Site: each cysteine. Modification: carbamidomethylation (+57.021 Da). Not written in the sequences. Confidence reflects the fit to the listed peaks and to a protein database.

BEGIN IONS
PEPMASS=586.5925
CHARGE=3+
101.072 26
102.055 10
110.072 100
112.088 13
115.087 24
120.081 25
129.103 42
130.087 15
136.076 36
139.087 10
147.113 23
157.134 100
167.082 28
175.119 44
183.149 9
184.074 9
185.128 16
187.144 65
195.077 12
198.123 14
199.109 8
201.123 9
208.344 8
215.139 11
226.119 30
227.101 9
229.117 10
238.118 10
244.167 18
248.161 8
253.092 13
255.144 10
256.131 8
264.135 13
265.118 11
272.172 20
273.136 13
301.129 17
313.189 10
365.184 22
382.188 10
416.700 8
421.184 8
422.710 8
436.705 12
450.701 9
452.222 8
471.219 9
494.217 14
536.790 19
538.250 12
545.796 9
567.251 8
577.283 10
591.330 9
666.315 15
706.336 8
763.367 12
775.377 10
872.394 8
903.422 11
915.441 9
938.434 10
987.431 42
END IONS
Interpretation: TLQDDLAAS[Phospho]PPCHPR (0.99)
Monoisotopic mass: 1756.7604 Da
Neutral mass: 1756.756 Da
Marked peaks: imm Q at 101.072, imm H at 110.072, imm R-NH3 at 112.088, y1 at 175.119, a2 at 187.144, b2 at 215.139, y2-NH3 at 255.144, y2 at 272.172, y6++ at 382.188, y7-H3PO4++ at 416.700, y8-H3PO4++ at 452.222, y5 at 666.315, y6 at 763.367, y8-H3PO4 at 903.422

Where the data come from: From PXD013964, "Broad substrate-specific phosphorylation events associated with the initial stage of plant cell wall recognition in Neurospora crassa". The sample analysed here came from Neurospora crassa. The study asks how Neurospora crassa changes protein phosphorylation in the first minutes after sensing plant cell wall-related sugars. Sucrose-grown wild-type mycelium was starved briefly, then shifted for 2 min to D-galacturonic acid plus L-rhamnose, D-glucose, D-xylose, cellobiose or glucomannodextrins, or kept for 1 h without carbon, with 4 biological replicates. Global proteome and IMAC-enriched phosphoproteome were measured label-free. Conditions of this sample: strain: FGSC 2489; genotype: wild type; medium: Vogel's salts, pre-grown on 2% sucrose; treatment: glucomannodextrins; dose: 2 mM; time: 2 minute; extract: IMAC phosphopeptide enrichment. The data come from Q Exactive.